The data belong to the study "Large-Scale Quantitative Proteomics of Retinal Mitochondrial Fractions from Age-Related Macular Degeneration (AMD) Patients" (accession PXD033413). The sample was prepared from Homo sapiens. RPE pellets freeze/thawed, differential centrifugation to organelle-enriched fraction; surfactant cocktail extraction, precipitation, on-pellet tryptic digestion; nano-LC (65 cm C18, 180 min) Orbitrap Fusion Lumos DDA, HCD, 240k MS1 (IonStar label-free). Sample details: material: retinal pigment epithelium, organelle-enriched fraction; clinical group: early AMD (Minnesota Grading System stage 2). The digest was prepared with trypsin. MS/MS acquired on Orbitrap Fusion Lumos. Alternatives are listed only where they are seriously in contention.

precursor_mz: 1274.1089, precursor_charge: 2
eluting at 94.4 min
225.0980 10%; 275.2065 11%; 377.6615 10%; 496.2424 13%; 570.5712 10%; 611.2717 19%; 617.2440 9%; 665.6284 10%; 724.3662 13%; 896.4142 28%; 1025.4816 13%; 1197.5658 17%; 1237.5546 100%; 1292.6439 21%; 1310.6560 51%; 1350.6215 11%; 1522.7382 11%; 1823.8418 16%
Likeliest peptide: HSTGIDIGDSLTIPDEFTEDEKK
Confidence: 90%
PTMs: none
Elemental formula: C109H171N27O43
Monoisotopic mass: 2546.2024 Da
Explained intensity: 89%
Bonds covered: 9 of 22
Protein: Mitochondrial adenyl nucleotide antiporter SLC25A24 (SLC25A24, Q6NUK1)
Residues: 168-190
Fragment annotation: [(225.0980, "b2"), (275.2065, "y2"), (496.2424, "b5"), (611.2717, "b6"), (724.3662, "b7"), (896.4142, "b9"), (1025.4816, "y8"), (1197.5658, "b12"), (1237.5546, "y10"), (1292.6439, "b13-H2O"), (1310.6560, "b13"), (1350.6215, "y11"), (1522.7382, "b15"), (1823.8418, "y16")]